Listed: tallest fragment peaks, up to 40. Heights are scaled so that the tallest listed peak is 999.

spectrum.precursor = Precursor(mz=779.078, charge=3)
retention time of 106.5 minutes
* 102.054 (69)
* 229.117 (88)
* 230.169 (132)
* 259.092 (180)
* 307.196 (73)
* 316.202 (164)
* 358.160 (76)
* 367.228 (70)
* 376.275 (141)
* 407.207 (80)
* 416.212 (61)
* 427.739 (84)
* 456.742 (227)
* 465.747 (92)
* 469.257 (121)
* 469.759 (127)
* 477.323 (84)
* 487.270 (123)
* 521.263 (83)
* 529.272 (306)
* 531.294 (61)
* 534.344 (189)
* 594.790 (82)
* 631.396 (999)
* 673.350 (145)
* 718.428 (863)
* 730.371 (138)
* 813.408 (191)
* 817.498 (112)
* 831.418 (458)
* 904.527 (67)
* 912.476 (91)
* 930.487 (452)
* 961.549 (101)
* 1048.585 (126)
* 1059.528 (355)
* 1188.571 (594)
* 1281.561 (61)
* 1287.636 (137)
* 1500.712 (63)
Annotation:
y1 +K(+229.16) 376.275
y2 +T 477.323
y3 +G 534.344
y4 +P 631.396
y4^2 316.202
y5 +S 718.428
y6 +V 817.498
y7 +S 904.527
y8 +G 961.549
y9 +S 1048.585
b2 +(+229.16)-QE 487.270
b3 +W 673.350
b4 +G 730.371
b5 +T 831.418
b6 +V 930.487
b7 +E 1059.528
b8 +E 1188.571
b9 +V 1287.636
y4-H2O^2 307.196
b2-H2O 469.257
b5-H2O 813.408
b6-H2O 912.476
b12-H2O 1500.712
internal VE 229.117
internal EE 259.092
internal VEE 358.160
immonium E 102.054
cleaved tag 230.169
Candidate peptides:
* (+229.16)-QEWGTVEEVSGSVSPGTK(+229.16) (near certain, 99%)
Modified residues: a TMT 6/10/11-plex tag on the N-terminus and a TMT 6/10/11-plex tag on K18 | Theoretical neutral mass: 2334.2109 Da | Matched intensity: 83% | Cleavages seen: 16 of 17 | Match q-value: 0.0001 | From protein: Fibrinogen alpha chain (FGA, A0ABI7Z0H7) | Organism: Felis catus | Neutral mass: 2334.212 Da

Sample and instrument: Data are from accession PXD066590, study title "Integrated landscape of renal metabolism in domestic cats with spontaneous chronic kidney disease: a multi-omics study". The sample was taken from Felis catus. The protease here was trypsin. Which instrument? Orbitrap Fusion Lumos.